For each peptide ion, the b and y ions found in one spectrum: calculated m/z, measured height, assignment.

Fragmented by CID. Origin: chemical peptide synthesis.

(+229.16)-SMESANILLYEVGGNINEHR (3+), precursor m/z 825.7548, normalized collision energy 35
312.178;6% [y2]
420.210;2% [y7++]
441.220;4% [y3]
448.243;7% [b2]
498.254;8% [y9++]
555.263;13% [y4]
562.776;5% [y10++]
577.285;9% [b3]
644.307;11% [y11++]
664.317;7% [b4]
668.347;10% [y5]
700.849;7% [y12++]
735.354;10% [b5]
757.392;7% [y13++]
782.390;15% [y6]
813.934;5% [y14++]
839.412;33% [y7]
849.397;57% [b6]
870.955;2% [y15++]
896.433;100% [y8]
906.474;1% [y16++]
949.990;2% [y17++]
962.481;46% [b7]
995.502;42% [y9]
1014.511;2% [y18++]
1075.566;39% [b8]
1080.031;2% [y19++]
1124.544;27% [y10]
1151.073;7% [b19++]
1188.650;33% [b9]
1287.608;25% [y11]
1351.713;5% [b10]
1400.692;8% [y12]
1480.755;5% [b11]
1513.776;2% [y13]
1579.824;2% [b12]

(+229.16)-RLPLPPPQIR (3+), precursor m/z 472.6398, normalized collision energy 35
175.119;16% [y1]
193.639;11% [b1++]
250.181;5% [b2++]
257.161;4% [y4++]
288.203;2% [y2]
298.708;11% [b3++]
305.687;32% [y5++]
354.214;59% [y6++]
355.250;80% [b4++]
386.271;6% [b1]
403.776;49% [b5++]
416.262;3% [y3]
452.303;32% [b6++]
459.282;9% [y8++]
499.355;3% [b2]
500.829;7% [b7++]
513.314;34% [y4]
564.858;100% [b8++]
596.408;4% [b3]
610.367;58% [y5]
621.400;29% [b9++]
707.420;83% [y6]
709.492;31% [b4]
820.504;1% [y7]
917.557;5% [y8]
1128.709;2% [b8]

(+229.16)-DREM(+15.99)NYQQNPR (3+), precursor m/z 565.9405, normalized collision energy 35
345.197;33% [b1]
514.273;33% [y4]
676.312;67% [y10++]
712.825;100% [b9++]

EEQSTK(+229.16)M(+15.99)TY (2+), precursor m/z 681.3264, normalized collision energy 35
259.092;2% [b2]
283.129;39% [y2]
387.151;12% [b3]
394.215;12% [y4++]
430.164;80% [y3]
444.739;6% [y5++]
466.748;12% [b6++]
474.183;8% [b4]
488.255;12% [y6++]
540.266;49% [b7++]
552.284;84% [y7++]
575.231;18% [b5]
590.789;88% [b8++]
616.805;10% [y8++]
787.422;100% [y4]
888.470;57% [y5]
932.489;100% [b6]
975.502;75% [y6]
1079.524;22% [b7]
1103.560;8% [y7]

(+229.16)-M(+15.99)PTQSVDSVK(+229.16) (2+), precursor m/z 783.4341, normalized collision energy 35
376.276;22% [y1]
377.206;28% [b1]
475.344;4% [y2]
562.376;100% [y3]
575.306;2% [b3]
677.403;11% [y4]
703.365;5% [b4]
776.472;2% [y5]
863.504;9% [y6]
889.465;4% [b6]
991.562;4% [y7]
1004.492;45% [b7]
1091.524;3% [b8]
1092.610;2% [y8]
1189.663;63% [y9]
1190.592;34% [b9]